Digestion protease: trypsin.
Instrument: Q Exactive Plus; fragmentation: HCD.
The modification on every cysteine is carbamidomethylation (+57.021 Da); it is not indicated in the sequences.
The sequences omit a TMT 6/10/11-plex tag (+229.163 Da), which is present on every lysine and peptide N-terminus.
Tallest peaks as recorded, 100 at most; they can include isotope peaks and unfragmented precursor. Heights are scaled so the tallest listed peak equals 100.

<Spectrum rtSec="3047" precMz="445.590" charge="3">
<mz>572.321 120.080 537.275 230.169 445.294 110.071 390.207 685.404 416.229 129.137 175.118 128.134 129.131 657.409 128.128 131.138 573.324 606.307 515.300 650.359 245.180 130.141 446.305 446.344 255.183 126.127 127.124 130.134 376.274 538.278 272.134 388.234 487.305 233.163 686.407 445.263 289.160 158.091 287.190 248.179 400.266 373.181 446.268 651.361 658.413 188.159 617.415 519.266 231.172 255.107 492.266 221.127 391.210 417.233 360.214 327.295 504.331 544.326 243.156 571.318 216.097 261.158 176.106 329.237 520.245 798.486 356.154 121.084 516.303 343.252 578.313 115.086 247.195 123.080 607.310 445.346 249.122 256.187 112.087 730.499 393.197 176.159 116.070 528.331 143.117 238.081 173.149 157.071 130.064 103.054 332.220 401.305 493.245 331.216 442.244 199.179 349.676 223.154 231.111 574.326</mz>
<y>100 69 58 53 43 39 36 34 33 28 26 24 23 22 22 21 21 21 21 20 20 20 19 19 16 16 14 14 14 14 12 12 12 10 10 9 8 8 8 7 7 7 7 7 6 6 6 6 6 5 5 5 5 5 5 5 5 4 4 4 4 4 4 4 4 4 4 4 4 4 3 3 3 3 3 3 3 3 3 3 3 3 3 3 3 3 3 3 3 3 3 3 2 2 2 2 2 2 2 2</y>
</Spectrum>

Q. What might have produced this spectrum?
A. GEVGLLFTNR (0.99)

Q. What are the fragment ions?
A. 112.087 [imm(R-NH3)] | 120.080 [imm(F)] | 121.084 [imm(F) M+1] | 126.127 [tag reporter] | 127.124 [tag reporter] | 128.128 [tag reporter] | 128.134 [tag reporter] | 129.131 [tag reporter] | 129.137 [tag reporter] | 130.134 [tag reporter] | 130.141 [tag reporter] | 131.138 [tag reporter] | 158.091 [y_1-NH3] | 175.118 [y_1] | 216.097 [int. TN] | 221.127 [int. FT-CO] | 230.169 [cleaved tag] | 231.111 [int. FT-H2O] | 231.172 [cleaved tag M+1] | 233.163 [int. LF-CO] | 249.122 [int. FT] | 261.158 [int. LF] | 272.134 [y_2-NH3] | 287.190 [b_1] | 289.160 [y_2] | 373.181 [y_3-NH3] | 388.234 [a_2] | 390.207 [y_3] | 391.210 [y_3 M+1] | 416.229 [b_2] | 417.233 [b_2 M+1] | 487.305 [a_3] | 515.300 [b_3] | 516.303 [b_3 M+1] | 519.266 [y_4-H2O] | 520.245 [y_4-NH3] | 537.275 [y_4] | 538.278 [y_4 M+1] | 544.326 [a_4] | 572.321 [b_4] | 573.324 [b_4 M+1] | 574.326 [b_4 M+2] | 650.359 [y_5] | 651.361 [y_5 M+1] | 657.409 [a_5] | 658.413 [a_5 M+1] | 685.404 [b_5] | 686.407 [b_5 M+1] | 798.486 [b_6]